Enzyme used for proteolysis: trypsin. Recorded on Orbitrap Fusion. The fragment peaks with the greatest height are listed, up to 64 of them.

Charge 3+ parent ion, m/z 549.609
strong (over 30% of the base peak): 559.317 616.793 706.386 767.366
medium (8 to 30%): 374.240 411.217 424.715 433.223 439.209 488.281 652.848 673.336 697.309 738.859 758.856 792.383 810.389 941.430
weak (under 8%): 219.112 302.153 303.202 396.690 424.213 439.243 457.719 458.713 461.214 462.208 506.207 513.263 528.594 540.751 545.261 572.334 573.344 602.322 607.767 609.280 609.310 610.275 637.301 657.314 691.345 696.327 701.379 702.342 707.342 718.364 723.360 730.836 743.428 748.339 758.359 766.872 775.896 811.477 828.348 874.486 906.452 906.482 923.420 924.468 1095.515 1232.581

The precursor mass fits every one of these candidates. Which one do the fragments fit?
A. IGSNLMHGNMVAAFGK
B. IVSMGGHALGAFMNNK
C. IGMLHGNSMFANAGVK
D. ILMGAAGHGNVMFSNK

Answer: C
How many b and y ions does each candidate match? 3 for A, 1 for B, 17 for C and 3 for D.

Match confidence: near certain, 99%
Interpreted peaks: 303.202 (y3 +GVK) | 374.240 (y4 +A) | 488.281 (y5 +N) | 559.317 (y6 +A) | 706.386 (y7 +F) | 924.468 (y9 +SM) | 1095.515 (y11 +GN) | 1232.581 (y12 +H) | 616.793 (y12^2) | 673.336 (y13^2 +L) | 738.859 (y14^2 +M) | 767.366 (y15^2 +G) | 302.153 (b3 +IGM) | 609.310 (b6 +LHG) | 723.360 (b7 +N) | 810.389 (b8 +S) | 941.430 (b9 +M) | 906.452 (y9-H2O) | 758.359 (y15-H2O^2) | 758.856 (y15-NH3^2) | 792.383 (b8-H2O) | 396.690 (b8-H2O^2) | 923.420 (b9-H2O) | 462.208 (b9-H2O^2) | 219.112 (int(FA)) | 439.209 (int(GMLH))